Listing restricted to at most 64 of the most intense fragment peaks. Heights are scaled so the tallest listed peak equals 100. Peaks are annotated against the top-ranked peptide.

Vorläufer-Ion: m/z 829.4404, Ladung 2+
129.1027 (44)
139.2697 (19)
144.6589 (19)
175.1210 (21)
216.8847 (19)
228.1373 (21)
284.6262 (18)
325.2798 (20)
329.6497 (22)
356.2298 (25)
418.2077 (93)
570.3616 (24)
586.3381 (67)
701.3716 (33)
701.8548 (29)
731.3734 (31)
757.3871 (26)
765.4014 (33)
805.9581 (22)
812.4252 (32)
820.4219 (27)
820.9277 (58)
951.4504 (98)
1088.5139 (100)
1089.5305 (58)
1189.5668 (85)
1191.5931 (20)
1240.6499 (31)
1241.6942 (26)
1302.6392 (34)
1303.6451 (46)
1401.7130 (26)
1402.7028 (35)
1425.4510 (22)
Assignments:
1088.5139: y10
951.4504: y9
418.2077: y4
1189.5668: y11
820.9277: p-NH3 2+
1303.6451: y12 iso1
1302.6392: y12
765.4014: y14 2+
701.3716: y13 2+
1240.6499: b11
731.3734: y7
820.4219: p-H2O 2+
1401.7130: y13
356.2298: b3
570.3616: b5
175.1210: y1
Interpretation: KQVLTHGYVVDGEGR, probability 99%
Mods: none | Elemental formula: C72H116N22O23 | Precursor mass error: +4.7 ppm | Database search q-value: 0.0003 | Precursor neutral mass: 1656.866 Da | Termini: one end was not made by the enzyme | Order not fixed by the main ion series: G7-Y8, V9-D11, G12-G14

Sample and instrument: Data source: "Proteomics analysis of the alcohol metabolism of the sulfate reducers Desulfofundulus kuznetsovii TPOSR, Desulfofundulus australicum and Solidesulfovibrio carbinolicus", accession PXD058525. Conditions of this sample: material: cells; genotype: wild type; treatment: electron donor: methanol; dose: 20 mM; medium: sulfate basal medium with cobalt and vitamin B12; time: mid-exponential phase. The protease here was trypsin. Measured on Orbitrap Exploris 480 (HCD).